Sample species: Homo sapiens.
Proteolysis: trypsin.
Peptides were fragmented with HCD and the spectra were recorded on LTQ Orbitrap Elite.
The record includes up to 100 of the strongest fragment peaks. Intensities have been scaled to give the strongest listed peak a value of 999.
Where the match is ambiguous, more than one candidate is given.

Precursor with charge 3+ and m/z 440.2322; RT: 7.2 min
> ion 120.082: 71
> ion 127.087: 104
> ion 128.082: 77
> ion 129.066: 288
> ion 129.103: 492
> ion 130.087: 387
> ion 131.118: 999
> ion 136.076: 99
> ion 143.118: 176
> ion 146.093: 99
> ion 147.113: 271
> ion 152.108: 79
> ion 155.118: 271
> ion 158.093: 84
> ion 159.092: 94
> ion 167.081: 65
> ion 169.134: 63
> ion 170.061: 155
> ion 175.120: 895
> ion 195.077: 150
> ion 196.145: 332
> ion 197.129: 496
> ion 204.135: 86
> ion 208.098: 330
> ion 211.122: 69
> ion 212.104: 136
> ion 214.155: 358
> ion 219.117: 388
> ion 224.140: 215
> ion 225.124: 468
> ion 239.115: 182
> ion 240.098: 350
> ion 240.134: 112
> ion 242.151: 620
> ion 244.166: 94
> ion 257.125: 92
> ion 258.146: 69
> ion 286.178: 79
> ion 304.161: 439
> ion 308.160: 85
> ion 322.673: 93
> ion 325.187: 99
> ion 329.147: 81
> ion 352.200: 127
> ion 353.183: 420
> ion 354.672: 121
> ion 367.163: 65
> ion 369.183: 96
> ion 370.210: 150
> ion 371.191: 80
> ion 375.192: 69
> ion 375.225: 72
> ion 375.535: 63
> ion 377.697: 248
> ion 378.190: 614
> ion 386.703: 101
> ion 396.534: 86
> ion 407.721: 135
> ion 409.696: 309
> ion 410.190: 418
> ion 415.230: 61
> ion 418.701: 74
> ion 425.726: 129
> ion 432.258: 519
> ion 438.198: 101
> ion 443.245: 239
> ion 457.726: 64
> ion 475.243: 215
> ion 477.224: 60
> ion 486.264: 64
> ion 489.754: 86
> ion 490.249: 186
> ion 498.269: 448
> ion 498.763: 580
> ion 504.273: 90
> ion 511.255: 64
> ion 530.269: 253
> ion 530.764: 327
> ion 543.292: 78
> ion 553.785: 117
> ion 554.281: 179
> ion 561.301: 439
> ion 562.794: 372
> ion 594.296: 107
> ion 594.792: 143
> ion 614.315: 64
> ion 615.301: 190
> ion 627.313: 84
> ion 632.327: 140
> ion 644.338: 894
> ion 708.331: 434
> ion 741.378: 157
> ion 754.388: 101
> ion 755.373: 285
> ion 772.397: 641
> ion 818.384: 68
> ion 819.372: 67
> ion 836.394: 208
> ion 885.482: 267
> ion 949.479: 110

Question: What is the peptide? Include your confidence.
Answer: LQQLQM[+15.9949]EKER
Certainty: 99%

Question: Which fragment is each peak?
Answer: 175.120: y1, 304.161: y2, 432.258: y3, 561.301: y4, 708.331: y5, 354.672: y5(2+), 836.394: y6, 418.701: y6(2+), 949.479: y7, 475.243: y7(2+), 242.151: b2, 370.210: b3, 158.093: y1-NH3, 415.230: y3-NH3, 543.292: y4-H2O, 644.338: y5-CH4SO, 322.673: y5-CH4SO(2+), 772.397: y6-CH4SO, 818.384: y6-H2O, 819.372: y6-NH3, 386.703: y6-CH4SO(2+), 409.696: y6-H2O(2+), 410.190: y6-NH3(2+), 885.482: y7-CH4SO, 443.245: y7-CH4SO(2+), 530.269: y8-H2O(2+), 530.764: y8-NH3(2+), 594.296: y9-H2O(2+), 594.792: y9-NH3(2+), 224.140: b2-H2O, 225.124: b2-NH3, 352.200: b3-H2O, 353.183: b3-NH3, 214.155: a2, 498.269: int(QQLQ)

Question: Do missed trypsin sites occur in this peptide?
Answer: n = 1; after K8.

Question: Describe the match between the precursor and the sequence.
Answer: The m/z calculates to 440.2310, so the error is +2.8 ppm.